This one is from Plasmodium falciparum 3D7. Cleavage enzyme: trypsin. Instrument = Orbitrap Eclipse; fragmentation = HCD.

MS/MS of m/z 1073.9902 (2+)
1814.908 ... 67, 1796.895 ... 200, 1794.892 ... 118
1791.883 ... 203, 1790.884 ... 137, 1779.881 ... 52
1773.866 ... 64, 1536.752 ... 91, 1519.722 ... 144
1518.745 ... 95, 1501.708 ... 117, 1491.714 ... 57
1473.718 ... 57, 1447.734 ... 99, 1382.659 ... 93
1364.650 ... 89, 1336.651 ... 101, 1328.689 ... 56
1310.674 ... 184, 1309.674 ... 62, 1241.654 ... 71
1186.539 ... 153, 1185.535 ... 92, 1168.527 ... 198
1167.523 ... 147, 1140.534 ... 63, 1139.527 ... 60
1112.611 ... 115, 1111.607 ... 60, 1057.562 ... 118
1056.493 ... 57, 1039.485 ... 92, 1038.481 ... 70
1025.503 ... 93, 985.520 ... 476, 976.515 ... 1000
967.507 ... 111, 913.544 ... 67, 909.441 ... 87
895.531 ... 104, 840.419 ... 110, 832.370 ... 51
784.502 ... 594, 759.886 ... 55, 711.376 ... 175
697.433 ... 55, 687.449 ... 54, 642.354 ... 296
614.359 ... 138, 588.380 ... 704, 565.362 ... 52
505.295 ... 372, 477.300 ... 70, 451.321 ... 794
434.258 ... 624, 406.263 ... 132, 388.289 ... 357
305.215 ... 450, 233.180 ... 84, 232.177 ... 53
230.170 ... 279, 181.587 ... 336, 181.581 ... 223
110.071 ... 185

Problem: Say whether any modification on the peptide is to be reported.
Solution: Yes, specifically a TMTpro tag on the N-terminus, phosphorylation on S4, phosphorylation on S6 and a TMTpro tag on K12.

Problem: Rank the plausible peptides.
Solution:
  (tmtpro)-EAHS(ph)ES(ph)EEPVHK(tmtpro)	near certain, 99%

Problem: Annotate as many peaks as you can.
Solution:
110.071	Imm-H
305.215	cleaved tag
406.263	a1
434.258	b1
451.321	y1
477.300	a2
505.295	b2
588.380	y2
614.359	a3
642.354	b3
687.449	y3
711.376	b4-H3PO4
784.502	y4
840.419	b5-H3PO4
895.531	y5-H2O
913.544	y5
1111.607	y7-H3PO4

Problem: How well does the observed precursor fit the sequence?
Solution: Taking 1073.9888 as the calculated m/z, the error equals +1.3 ppm.

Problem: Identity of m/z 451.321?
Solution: m/z 451.321: y1, the last residue (K), charge 1+.

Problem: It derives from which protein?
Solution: Transformer-2 protein homolog beta, putative (PF3D7_1002400.1, Q8IK12), residues 5 to 16; the same sequence is also encoded elsewhere (other genes: 1).